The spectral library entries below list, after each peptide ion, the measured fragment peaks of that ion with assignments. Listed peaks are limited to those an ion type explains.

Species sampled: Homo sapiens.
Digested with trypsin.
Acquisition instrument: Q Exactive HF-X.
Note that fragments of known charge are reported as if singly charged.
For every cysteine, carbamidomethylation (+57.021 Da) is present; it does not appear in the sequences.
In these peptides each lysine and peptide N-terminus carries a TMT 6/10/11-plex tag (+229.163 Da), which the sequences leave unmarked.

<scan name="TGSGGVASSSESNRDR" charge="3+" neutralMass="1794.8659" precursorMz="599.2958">
<mz_values>112.087 175.119 230.170 272.135 290.147 303.223 331.218 532.294 561.320 589.316 630.295 647.322 660.388 688.383 759.341 759.421 846.371 846.453 933.404 950.430 1020.435 1091.472 1108.498 1321.608 1408.641 1465.663 1506.735 1603.747 1621.762 1795.874</mz_values>
<intensity_values>24 169 53 11 15 14 17 19 11 214 48 61 51 119 24 51 30 13 28 10 55 39 31 12 19 63 12 21 131 999</intensity_values>
<assignment>"immonium R-NH3" "y1" "whole tag" "y2-H2O" "y2" "a1" "b1" "b4" "a5" "b5" "y5-NH3" "y5" "a6" "b6" "y6-NH3" "b7" "y7-NH3" "b8" "y8-NH3" "y8" "y9-NH3" "y10-NH3" "y10" "y13" "y14" "y15" "b14" "b15-H2O" "b15" "p"</assignment>
</scan>
Probability correct: 0.99

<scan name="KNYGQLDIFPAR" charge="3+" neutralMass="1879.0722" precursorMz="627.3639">
<mz_values>101.071 112.087 120.081 136.076 158.092 175.119 230.170 326.182 343.209 490.277 559.434 603.362 673.476 701.471 836.539 921.556 1016.549 1021.620 1049.615 1277.726 1390.810</mz_values>
<intensity_values>130 81 223 209 136 655 851 183 97 90 83 317 72 72 176 79 75 141 224 999 171</intensity_values>
<assignment>"immonium Q" "immonium R-NH3" "immonium F" "immonium Y" "y1-NH3" "y1" "whole tag" "y3-NH3" "y3" "y4" "a1" "y5" "a2" "b2" "a3" "b4" "y9" "a5" "b5" "b7" "b8"</assignment>
</scan>
Probability correct: 0.99